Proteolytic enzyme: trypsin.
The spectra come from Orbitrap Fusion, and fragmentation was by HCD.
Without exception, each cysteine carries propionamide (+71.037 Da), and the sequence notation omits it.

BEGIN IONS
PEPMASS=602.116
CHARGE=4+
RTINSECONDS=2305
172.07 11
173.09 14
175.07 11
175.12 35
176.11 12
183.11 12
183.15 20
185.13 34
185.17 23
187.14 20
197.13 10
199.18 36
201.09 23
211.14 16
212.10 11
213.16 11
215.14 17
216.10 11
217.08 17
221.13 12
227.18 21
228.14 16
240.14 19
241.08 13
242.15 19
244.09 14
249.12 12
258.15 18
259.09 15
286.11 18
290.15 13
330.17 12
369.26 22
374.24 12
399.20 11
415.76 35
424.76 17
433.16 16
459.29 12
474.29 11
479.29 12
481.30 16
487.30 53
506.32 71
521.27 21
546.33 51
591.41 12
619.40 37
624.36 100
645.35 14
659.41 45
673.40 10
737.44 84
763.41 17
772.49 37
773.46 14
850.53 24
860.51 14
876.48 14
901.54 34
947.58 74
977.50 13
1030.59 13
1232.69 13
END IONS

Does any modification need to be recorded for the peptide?
No reportable modification.

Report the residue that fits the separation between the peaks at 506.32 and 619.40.
That is a gap of 113.08, so it matches leucine or isoleucine (L/I) (residue mass 113.08).

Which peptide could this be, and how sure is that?
RLVHLQTLVLNGNPLLHAQLR, probability 99%

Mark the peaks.
- internal NG, 172.07
- y1, 175.12
- internal PL-CO, 183.15
- internal LV-CO, 185.17
- internal TL-CO, 187.14
- internal TL-H2O, 197.13
- internal LL-CO, 199.18
- internal PL, 211.14
- internal NP, 212.10
- internal LV, 213.16
- internal TL, 215.14
- internal LL, 227.18
- internal LN, 228.14
- internal LQ, 242.15
- b3, 369.26
- b6++, 374.24
- internal LNGN, 399.20
- b7-H2O++, 415.76
- b7++, 424.76
- y8++, 474.29
- b8++, 481.30
- y4, 487.30
- b4, 506.32
- a5, 591.41
- b5, 619.40
- y5, 624.36
- y6, 737.44
- y7, 850.53
- y8, 947.58
- y11, 1232.69